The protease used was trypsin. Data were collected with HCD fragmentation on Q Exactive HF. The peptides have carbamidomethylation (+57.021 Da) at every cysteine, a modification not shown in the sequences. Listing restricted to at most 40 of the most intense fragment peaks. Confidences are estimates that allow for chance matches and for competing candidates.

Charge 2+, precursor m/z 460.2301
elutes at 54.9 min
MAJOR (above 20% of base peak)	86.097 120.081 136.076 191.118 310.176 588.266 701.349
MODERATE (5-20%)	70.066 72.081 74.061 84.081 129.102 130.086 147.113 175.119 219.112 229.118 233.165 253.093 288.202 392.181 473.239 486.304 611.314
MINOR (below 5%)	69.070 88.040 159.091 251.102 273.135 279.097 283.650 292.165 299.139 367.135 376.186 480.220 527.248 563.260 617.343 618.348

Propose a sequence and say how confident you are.
* AFIDYYK (prob. 99%)

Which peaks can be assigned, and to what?
84.081: imm(K-NH3)
86.097: imm(L/I)
88.040: imm(D)
120.081: imm(F)
129.102: y1-H2O
130.086: y1-NH3
136.076: imm(Y)
147.113: y1
191.118: a2
219.112: b2
229.118: internal-ID
251.102: internal-DY-CO
279.097: internal-DY
292.165: y2-H2O
310.176: y2
376.186: internal-FID
392.181: internal-IDY
473.239: y3
588.266: y4
701.349: y5

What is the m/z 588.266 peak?
The peak at m/z 588.266 belongs to y4, i.e. the last 4 residues (DYYK), charge 1+.

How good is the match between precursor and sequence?
The calculated m/z comes out at 460.2316, for an error of -3.3 ppm.

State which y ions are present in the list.
y1, y2, y3, y4 and y5.